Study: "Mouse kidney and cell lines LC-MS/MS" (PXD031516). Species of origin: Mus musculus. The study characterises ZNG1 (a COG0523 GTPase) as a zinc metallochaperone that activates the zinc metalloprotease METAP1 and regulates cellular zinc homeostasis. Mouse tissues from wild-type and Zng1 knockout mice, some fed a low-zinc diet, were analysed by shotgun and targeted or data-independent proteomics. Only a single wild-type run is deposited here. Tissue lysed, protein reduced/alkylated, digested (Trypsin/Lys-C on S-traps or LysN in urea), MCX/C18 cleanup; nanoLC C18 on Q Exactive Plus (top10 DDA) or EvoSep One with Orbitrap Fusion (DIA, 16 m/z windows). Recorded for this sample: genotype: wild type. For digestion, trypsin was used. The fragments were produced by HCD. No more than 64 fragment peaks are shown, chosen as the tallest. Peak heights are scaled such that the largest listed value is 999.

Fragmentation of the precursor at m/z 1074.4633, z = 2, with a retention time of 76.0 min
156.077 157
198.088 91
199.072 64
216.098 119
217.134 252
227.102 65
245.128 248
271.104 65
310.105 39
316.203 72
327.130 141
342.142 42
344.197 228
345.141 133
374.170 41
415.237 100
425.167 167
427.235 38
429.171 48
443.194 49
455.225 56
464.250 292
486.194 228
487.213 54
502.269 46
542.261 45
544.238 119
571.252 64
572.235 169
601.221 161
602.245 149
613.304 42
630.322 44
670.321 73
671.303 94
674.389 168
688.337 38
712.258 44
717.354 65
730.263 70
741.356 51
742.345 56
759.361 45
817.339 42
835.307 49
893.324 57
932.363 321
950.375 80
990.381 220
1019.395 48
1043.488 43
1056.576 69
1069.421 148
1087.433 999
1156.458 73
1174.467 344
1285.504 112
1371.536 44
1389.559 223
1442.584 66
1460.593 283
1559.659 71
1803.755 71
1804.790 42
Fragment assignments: 156.077 y1 +H, 271.104 y2 +D, 342.142 y3 +A, 429.171 y4 +S, 486.194 y5 +G, 601.221 y6 +D, 730.263 y7 +E, 893.324 y8 +Y, 990.381 y9 +P, 1087.433 y10 +P, 1174.467 y11 +S, 1389.559 y13 +SQ, 1460.593 y14 +A, 1559.659 y15 +V, 216.098 b2 +QS, 345.141 b3 +E, 688.337 b6 +PFV, 759.361 b7 +A, 712.258 y7-18, 1069.421 y10-18, 1156.458 y11-18, 1285.504 y12-17, 1371.536 y13-18, 1442.584 y14-18, 198.088 b2-18, 199.072 b2-17, 327.130 b3-18, 425.167 b4-17, 571.252 b5-18, 572.235 b5-17, 670.321 b6-18, 671.303 b6-17, 741.356 b7-18, 742.345 b7-17, 1043.488 b10-18, 217.134 PF-28 internal, 227.102 EP internal, 245.128 PF internal, 344.197 PFV internal, 374.170 EPF internal, 415.237 PFVA internal, 502.269 PFVAS internal, 602.245 PPYED internal, 630.322 PFVASQ internal
Best match: QSEPFVASQSPPYEDGSADH
Confidence: 99%
Also possible: n/a
Modified residues: none
Formula: C92H130N24O36
Theoretical neutral mass: 2146.9080 Da
Mass error: +1.9 ppm
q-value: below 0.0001
Order not fixed by the main ion series: Q1-S2, P4-F5, S8-Q9